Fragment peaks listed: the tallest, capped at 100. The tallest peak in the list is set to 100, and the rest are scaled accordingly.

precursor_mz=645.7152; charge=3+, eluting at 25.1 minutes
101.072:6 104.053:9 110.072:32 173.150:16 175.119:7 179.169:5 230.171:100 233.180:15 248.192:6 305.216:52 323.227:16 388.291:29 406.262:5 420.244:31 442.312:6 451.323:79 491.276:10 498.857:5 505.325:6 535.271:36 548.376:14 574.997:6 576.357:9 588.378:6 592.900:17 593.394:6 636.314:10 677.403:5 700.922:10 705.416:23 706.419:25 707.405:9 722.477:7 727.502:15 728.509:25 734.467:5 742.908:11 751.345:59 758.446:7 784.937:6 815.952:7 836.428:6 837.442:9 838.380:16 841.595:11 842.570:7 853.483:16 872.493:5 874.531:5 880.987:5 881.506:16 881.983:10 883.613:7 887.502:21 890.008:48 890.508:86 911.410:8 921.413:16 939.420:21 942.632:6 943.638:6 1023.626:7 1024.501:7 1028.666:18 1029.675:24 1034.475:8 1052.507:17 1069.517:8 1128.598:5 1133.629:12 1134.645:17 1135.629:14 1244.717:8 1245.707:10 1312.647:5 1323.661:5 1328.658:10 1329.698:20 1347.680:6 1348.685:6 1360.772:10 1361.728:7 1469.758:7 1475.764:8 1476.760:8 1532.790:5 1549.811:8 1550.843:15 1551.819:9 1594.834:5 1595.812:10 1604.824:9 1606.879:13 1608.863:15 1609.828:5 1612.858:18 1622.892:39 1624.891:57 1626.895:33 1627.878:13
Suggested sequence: (tmtpro)-DDTDSTLK(tmtpro)K(tmtpro)
P(correct): 99%
Modified residues: a TMTpro tag on the N-terminus, a TMTpro tag on K8 and a TMTpro tag on K9 | Elemental formula: C65[13C]21H146N14[15N]6O28 | Mass error: +4.9 ppm | Cleavages seen: 8 of 8 | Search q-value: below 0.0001 | Protein: Symplekin (Sympk, Q80X82) | Position in protein: 351-359 | Taxon: Mus musculus | Precursor neutral mass: 1934.124 Da
Fragment matches:
| m/z | ion |
|---|---|
| 305.22 | cleaved tag |
| 420.24 | b1 |
| 442.31 | y2(2+) |
| 451.32 | y1 |
| 498.86 | y3(2+) |
| 535.27 | b2 |
| 592.90 | y5(2+) |
| 636.31 | b3 |
| 700.92 | y7(2+) |
| 742.91 | b8(2+) |
| 751.35 | b4 |
| 758.45 | y8(2+) |
| 838.38 | b5 |
| 883.61 | y2 |
| 921.41 | b6-H2O |
| 939.42 | b6 |
| 1052.51 | b7 |

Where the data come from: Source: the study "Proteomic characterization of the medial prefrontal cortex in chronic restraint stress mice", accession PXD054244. Organism(s): Mus musculus. Experimental condition: material: medial prefrontal cortex. Proteins were subjected to digestion with trypsin. Acquisition instrument: Orbitrap Fusion Lumos.